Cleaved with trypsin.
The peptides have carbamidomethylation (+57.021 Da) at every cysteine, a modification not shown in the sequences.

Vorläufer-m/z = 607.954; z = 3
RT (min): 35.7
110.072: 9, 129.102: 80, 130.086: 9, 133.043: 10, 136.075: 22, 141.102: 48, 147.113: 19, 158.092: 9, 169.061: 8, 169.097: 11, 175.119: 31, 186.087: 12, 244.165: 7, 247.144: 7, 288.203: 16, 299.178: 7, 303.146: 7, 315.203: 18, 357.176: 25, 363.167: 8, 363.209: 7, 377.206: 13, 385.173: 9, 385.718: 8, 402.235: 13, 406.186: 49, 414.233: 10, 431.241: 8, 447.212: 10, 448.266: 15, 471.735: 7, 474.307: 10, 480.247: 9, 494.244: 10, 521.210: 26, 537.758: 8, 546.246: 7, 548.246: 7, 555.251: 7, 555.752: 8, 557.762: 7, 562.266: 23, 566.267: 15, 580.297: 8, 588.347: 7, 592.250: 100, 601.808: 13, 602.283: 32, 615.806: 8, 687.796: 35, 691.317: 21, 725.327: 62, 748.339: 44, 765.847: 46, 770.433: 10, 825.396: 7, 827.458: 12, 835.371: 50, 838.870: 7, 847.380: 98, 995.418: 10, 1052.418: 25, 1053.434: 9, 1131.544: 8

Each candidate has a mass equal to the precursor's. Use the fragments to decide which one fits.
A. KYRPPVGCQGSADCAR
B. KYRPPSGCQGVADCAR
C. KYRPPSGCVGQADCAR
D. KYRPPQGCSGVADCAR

Option D.

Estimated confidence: 99%
Peak identities:
133.043  immonium C(cam)
136.075  immonium Y
158.092  y1-NH3
175.119  y1
186.087  internal QG
377.206  b6-NH3^2+
385.718  b6^2+
406.186  y3
414.233  b7^2+
431.241  b3-NH3
448.266  b3
494.244  b8^2+
521.210  y4
537.758  b9^2+
557.762  b10-NH3^2+
566.267  b10^2+
592.250  y5
602.283  parent-NH3^3+
615.806  b11^2+
687.796  y13^2+
691.317  y6
748.339  y7
765.847  y14^2+
770.433  b6
827.458  b7
835.371  y8
838.870  y15-NH3^2+
847.380  y15^2+
1052.418  y10
1131.544  b10